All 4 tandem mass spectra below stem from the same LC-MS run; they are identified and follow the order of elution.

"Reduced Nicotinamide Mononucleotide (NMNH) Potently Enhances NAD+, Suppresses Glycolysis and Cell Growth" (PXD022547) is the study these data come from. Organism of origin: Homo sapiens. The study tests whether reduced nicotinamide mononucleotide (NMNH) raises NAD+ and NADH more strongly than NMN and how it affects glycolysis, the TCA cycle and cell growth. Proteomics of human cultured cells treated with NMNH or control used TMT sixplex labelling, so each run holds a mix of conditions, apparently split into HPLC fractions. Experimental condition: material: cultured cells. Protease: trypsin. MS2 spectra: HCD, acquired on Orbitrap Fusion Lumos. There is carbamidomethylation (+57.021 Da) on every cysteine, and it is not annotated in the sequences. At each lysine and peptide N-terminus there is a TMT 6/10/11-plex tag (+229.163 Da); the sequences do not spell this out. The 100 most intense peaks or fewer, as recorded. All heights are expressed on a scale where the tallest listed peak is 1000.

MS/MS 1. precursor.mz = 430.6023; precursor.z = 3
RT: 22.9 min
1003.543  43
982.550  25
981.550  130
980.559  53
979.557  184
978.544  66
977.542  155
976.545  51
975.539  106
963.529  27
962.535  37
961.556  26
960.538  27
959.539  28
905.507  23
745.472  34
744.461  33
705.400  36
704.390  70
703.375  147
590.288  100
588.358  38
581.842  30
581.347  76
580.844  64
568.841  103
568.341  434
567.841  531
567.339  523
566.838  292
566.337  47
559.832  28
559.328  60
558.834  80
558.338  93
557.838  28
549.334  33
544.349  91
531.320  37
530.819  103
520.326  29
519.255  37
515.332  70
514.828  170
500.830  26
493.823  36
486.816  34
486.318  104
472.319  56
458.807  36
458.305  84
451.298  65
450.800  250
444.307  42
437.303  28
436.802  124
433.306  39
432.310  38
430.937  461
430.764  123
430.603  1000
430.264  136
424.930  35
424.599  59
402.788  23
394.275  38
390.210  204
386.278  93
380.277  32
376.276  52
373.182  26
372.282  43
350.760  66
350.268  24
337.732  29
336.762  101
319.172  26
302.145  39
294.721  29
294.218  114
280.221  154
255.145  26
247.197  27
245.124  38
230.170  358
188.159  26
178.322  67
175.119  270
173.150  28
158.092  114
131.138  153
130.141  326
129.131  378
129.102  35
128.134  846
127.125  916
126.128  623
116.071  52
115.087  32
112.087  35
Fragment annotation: 112.087 = imm. R-NH3, 126.128 = reporter ion, 127.125 = reporter ion, 128.134 = reporter ion, 129.131 = reporter ion, 130.141 = reporter ion, 131.138 = reporter ion, 158.092 = y1-NH3, 175.119 = y1, 230.170 = whole tag, 245.124 = y2-NH3, 294.218 = b1²⁺, 294.721 = b1²⁺+i, 302.145 = y3-NH3, 319.172 = y3, 350.760 = b2²⁺, 373.182 = y4-NH3, 386.278 = b3²⁺, 390.210 = y4, 424.599 = p-H2O³⁺, 424.930 = p-H2O³⁺+i, 430.603 = p³⁺, 430.937 = p³⁺+i, 450.800 = b4²⁺, 451.298 = b4²⁺+i, 486.318 = b5²⁺, 486.816 = b5²⁺+i, 514.828 = b6²⁺, 515.332 = b6²⁺+i, 519.255 = y5, 549.334 = b7-H2O²⁺, 590.288 = y6, 703.375 = y7
Peptide: KIAEAGSR
Match probability: 0.99

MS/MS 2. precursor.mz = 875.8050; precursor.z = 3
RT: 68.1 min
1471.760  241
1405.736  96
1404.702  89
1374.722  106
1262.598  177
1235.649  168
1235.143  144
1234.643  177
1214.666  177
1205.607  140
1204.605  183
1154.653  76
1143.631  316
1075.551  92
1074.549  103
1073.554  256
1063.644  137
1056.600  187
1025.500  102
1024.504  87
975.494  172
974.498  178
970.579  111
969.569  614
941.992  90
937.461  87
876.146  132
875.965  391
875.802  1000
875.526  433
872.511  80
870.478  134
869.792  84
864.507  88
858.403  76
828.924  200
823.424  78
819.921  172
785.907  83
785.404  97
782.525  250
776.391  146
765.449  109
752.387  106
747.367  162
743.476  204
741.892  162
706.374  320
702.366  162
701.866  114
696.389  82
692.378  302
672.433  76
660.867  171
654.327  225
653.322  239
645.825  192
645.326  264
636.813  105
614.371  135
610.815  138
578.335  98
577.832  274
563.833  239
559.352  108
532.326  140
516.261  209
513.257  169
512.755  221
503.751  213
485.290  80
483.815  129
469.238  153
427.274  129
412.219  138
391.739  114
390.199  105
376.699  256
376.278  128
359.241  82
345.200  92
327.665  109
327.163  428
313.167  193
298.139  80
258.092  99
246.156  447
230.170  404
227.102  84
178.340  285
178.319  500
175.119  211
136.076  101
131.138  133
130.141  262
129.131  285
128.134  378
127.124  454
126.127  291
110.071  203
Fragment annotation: 126.127 = reporter ion, 127.124 = reporter ion, 128.134 = reporter ion, 129.131 = reporter ion, 130.141 = reporter ion, 131.138 = reporter ion, 175.119 = y1, 230.170 = whole tag, 298.139 = internal-PEA, 359.241 = y3, 391.739 = b5²⁺, 485.290 = y9²⁺, 559.352 = y5, 577.832 = b8²⁺, 578.335 = b8²⁺+i, 672.433 = y6, 706.374 = b10²⁺, 741.892 = b11²⁺, 743.476 = y7, 765.449 = b5-NH3, 776.391 = b12-H2O²⁺, 785.404 = b12²⁺, 785.907 = b12²⁺+i, 819.921 = b13-H2O²⁺, 828.924 = b13²⁺, 864.507 = b6-NH3, 869.792 = p-H2O³⁺, 872.511 = y8, 875.802 = p³⁺, 969.569 = y9, 970.579 = y9+i, 1025.500 = b17-NH3²⁺, 1056.600 = y10, 1143.631 = y11, 1154.653 = b8, 1214.666 = y12, 1374.722 = y13, 1471.760 = y14
Peptide: GLRPEVICPCASSPEALTVAIR
Match probability: 0.99
Protein match: Disco-interacting protein 2 homolog A (DIP2A, Q14689)

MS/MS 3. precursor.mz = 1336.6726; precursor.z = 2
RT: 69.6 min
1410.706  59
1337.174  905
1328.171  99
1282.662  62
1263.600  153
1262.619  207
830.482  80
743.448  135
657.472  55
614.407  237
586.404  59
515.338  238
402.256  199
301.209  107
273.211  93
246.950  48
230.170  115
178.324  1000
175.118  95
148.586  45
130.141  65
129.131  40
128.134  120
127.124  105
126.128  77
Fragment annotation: 126.128 = reporter ion, 127.124 = reporter ion, 128.134 = reporter ion, 129.131 = reporter ion, 130.141 = reporter ion, 175.118 = y1, 230.170 = whole tag, 273.211 = a1, 301.209 = b1, 402.256 = b2, 515.338 = b3, 614.407 = b4, 743.448 = b5, 830.482 = b6, 1262.619 = y14, 1328.171 = p-NH3²⁺
Peptide: ATLVESSTSGFTPGGGGSSVSMIASR
Match probability: 0.90
Protein match: Nuclear autoantigenic sperm protein (NASP, P49321)

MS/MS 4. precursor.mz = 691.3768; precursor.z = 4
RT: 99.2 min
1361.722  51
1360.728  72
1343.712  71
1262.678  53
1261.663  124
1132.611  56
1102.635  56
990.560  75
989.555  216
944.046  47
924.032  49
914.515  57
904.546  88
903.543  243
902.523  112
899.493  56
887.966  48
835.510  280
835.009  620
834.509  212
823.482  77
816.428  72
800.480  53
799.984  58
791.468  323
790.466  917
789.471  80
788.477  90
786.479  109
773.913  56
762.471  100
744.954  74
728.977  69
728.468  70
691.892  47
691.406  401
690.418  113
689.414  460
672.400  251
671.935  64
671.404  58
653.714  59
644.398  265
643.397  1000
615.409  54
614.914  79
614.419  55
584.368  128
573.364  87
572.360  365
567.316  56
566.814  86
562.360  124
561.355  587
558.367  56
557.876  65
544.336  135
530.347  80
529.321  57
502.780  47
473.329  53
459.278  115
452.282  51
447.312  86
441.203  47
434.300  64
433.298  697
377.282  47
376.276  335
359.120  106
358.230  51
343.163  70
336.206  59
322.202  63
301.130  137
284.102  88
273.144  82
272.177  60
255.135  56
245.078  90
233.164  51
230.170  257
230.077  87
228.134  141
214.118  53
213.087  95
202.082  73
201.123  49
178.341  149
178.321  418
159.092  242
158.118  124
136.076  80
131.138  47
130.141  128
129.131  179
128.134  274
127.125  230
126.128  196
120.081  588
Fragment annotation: 120.081 = imm. F, 126.128 = reporter ion, 127.125 = reporter ion, 128.134 = reporter ion, 129.131 = reporter ion, 130.141 = reporter ion, 131.138 = reporter ion, 159.092 = imm. W, 201.123 = internal-LS, 202.082 = internal-SN, 214.118 = internal-NV, 228.134 = internal-LN, 230.077 = internal-ND, 230.170 = whole tag, 245.078 = internal-DE, 301.130 = internal-WN, 343.163 = internal-LND, 358.230 = b2, 359.120 = internal-NDE, 376.276 = y1, 377.282 = y1+i, 433.298 = y2, 434.300 = y2+i, 459.278 = b3, 544.336 = y3-NH3, 561.355 = y3, 562.360 = y3+i, 572.360 = b4, 573.364 = b4+i, 643.397 = b5, 644.398 = b5+i, 671.404 = y4-H2O, 689.414 = y4, 690.418 = y4+i, 762.471 = a6, 788.477 = y5, 790.466 = b6, 791.468 = b6+i, 902.523 = y6, 903.543 = b7, 904.546 = b7+i, 989.555 = y7, 990.560 = y7+i, 1102.635 = y8, 1132.611 = b9, 1261.663 = b10, 1343.712 = b11-NH3, 1360.728 = b11, 1361.722 = b11+i
Peptide: GATLAFLNDEVWNLSNVQQGK
Match probability: 0.99
Protein match: Quinone oxidoreductase-like protein 1 (CRYZL1, O95825)